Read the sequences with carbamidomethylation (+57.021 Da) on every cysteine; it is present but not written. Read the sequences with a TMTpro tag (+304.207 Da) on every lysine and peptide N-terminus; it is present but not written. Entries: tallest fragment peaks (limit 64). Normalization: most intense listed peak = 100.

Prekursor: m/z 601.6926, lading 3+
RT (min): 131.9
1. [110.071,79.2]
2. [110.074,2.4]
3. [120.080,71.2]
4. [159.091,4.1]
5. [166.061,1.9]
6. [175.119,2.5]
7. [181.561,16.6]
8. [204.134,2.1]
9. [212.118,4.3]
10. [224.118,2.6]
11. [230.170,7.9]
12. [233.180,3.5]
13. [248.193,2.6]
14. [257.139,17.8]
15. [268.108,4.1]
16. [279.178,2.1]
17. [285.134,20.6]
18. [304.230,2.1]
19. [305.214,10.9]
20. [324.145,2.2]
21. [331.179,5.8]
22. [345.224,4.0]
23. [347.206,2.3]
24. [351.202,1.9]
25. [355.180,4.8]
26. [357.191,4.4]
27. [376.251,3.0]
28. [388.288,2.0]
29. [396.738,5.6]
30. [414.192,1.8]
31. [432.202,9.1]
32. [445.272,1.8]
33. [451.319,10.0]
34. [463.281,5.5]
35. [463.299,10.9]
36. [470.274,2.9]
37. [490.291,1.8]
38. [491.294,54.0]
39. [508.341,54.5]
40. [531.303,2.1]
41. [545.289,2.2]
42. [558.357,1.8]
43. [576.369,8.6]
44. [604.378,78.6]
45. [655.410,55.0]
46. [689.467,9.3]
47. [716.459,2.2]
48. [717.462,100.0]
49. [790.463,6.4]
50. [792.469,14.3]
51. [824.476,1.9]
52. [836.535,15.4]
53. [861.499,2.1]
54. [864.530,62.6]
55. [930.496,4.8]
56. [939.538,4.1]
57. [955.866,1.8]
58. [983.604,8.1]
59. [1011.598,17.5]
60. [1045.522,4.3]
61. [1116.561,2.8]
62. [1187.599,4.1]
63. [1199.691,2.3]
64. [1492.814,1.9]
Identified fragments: {"451.319": "y1", "508.341": "y2", "655.410": "y3", "792.469": "y4", "396.738": "y4++", "939.538": "y5", "470.274": "y5++", "1199.691": "y7", "491.294": "b1", "604.378": "b2", "717.462": "b3", "864.530": "b4", "1011.598": "b5", "463.299": "a1", "689.467": "a3", "836.535": "a4", "983.604": "a5", "257.139": "int FH-CO", "285.134": "int FH", "432.202": "int FFH", "545.289": "int LFFH", "110.071": "Imm-H", "120.080": "Imm-F", "159.091": "Imm-W", "305.214": "tag ion"}
Peptide: WLLFFHFGK
Match probability: 99%
Error: +1.7 ppm
Matched intensity: 84%
Cleavages seen: 8 of 8
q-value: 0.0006
From protein: DnaJ homolog subfamily C member 10 (DNAJC10, Q8IXB1)
Species: Homo sapiens
Measured neutral mass: 1802.056 Da
Residues whose order the peaks leave open: none

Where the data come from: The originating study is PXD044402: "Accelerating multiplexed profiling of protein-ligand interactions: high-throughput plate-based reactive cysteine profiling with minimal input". The sample was taken from Homo sapiens. Conditions of this sample: strain: HEK293T; material: cell lysate; extract: DBIA-labelled cysteine peptides, streptavidin enrichment. Protein digestion was performed with trypsin. MS instrument: Orbitrap Eclipse | fragmentation: HCD.